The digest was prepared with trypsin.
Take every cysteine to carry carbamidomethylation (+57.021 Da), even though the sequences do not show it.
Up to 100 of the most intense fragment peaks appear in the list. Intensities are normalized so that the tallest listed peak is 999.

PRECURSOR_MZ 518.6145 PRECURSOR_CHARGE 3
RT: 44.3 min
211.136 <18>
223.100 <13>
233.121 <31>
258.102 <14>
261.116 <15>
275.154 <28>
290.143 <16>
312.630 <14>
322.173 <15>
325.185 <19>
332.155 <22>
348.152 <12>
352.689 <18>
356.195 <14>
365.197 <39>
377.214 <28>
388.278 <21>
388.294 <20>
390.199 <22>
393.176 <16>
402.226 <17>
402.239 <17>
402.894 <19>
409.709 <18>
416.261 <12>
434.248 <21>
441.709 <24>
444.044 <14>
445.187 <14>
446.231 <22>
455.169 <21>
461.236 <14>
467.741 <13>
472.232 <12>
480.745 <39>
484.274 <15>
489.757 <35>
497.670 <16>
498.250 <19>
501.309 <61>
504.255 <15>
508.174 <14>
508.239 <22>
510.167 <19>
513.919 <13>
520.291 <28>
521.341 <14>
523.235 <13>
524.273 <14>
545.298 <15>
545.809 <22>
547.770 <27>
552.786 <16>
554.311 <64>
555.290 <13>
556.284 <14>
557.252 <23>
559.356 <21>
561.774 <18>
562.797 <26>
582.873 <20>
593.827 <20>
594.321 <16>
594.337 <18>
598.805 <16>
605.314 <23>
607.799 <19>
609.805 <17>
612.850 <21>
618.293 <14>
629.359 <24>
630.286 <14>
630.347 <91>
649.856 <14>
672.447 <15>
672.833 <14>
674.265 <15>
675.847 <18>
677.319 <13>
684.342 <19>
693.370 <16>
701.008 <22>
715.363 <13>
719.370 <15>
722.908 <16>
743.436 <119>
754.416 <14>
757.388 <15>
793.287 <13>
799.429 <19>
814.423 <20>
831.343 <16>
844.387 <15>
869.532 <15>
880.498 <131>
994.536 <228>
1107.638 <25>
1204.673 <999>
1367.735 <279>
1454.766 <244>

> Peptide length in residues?
The peptide has 13 residues.

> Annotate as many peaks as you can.
y4 at 501.309, y5 at 630.347, y6 at 743.436, y7 at 880.498, y8 at 994.536, y9^2+ at 554.311, y10 at 1204.673, y10^3+ at 402.226, y11 at 1367.735, y12 at 1454.766, y9-NH3^2+ at 545.809, y10-H2O^2+ at 593.827, y10-NH3^2+ at 594.321, y12-NH3^2+ at 719.370, b3-H2O at 332.155, a3 at 322.173, internal PIN at 325.185, internal SYP at 348.152, internal SYPI at 461.236

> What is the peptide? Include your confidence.
VSYPINHIENIVR [99%]